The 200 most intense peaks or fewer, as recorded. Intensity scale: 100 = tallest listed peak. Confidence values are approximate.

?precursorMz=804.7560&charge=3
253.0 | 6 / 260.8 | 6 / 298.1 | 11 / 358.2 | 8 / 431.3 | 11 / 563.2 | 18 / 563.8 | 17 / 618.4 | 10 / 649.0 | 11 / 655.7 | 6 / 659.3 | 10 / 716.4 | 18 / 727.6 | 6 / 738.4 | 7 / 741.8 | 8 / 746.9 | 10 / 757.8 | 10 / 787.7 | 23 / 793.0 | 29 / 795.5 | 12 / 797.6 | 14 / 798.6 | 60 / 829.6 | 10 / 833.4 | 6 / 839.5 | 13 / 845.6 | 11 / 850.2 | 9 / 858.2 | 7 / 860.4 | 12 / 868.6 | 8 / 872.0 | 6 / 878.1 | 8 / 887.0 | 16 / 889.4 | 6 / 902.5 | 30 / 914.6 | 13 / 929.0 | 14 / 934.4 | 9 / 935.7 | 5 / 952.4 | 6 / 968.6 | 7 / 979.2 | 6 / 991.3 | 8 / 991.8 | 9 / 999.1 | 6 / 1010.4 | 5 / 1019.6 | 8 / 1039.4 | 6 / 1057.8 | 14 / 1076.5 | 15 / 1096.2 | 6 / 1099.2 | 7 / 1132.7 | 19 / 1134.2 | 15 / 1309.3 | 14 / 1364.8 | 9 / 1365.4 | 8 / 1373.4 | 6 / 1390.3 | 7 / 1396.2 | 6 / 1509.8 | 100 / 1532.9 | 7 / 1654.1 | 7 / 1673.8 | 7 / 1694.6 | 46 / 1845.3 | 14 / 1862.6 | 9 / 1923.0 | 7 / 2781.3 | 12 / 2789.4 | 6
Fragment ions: y4 431.3, y6 659.3, y7 716.4, y8 902.5, y19++ 1057.8, b3 298.1, b12++ 649.0, b14 1509.8, b17++ 934.4, b18++ 991.3, b19++ 1019.6, b20++ 1076.5, y15-H2O++ 850.2, y18-H2O++ 999.1, b9-H2O 935.7, b15-H2O++ 839.5, b19-H2O++ 1010.4, parent-H2O+++ 798.6
Peptide matches:
#1 LAIVGLKEEDIDNVWGDLGLNK picked at isotope +1 (95%)
Modified residues: none
Formula: C108H175N27O35
Monoisotopic mass: 2410.2744 Da
Cleavages seen: 9 of 21

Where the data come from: The sample analysed here came from Desulfonema magnum str. Montpellier. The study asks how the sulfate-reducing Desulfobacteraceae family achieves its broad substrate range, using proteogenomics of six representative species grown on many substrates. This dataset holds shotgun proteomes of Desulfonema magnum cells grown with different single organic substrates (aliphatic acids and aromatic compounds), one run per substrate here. Recorded for this sample: material: cells; medium: propionate; extract: whole-cell lysate, in-solution tryptic digest (shotgun). Proteolysis was carried out with trypsin. Measured on Bruker Daltonics amaZon series. MS2 resolution: low (0.5 m/z tolerance).